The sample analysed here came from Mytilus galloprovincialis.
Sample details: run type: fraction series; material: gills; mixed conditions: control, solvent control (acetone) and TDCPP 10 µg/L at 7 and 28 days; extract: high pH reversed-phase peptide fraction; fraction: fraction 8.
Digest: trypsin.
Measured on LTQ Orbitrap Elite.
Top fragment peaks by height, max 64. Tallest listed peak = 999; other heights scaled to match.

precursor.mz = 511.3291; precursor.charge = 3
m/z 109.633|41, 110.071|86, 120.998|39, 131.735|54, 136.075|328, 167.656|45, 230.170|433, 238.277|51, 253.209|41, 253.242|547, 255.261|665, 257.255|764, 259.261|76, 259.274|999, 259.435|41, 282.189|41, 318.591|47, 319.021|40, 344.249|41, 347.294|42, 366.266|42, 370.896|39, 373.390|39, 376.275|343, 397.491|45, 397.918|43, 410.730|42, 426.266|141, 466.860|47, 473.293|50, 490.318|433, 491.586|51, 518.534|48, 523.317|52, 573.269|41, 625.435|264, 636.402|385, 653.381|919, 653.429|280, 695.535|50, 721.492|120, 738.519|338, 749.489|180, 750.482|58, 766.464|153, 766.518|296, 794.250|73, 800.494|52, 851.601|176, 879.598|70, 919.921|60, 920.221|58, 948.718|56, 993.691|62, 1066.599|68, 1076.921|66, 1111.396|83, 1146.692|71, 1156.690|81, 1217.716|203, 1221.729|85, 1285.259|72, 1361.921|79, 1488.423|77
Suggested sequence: (tmt)-RGPLIIYNK(tmt) (secure)
Modified residues: a TMT 6/10/11-plex tag on the N-terminus and a TMT 6/10/11-plex tag on K9
Calculated monoisotopic mass: 1530.9652 Da
Explained intensity: 47%
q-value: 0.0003
Measured neutral mass: 1530.965 Da
What each peak is: 136.08 [immonium Y] | 230.17 [tag ion] | 376.28 [y1] | 426.27 [b2-NH3] | 473.29 [y2-NH3] | 490.32 [y2] | 523.32 [b3-NH3] | 625.44 [a4] | 636.40 [b4-NH3] | 653.38 [y3] | 653.43 [b4] | 738.52 [a5] | 749.49 [b5-NH3] | 766.46 [y4] | 766.52 [b5] | 851.60 [a6] | 879.60 [b6]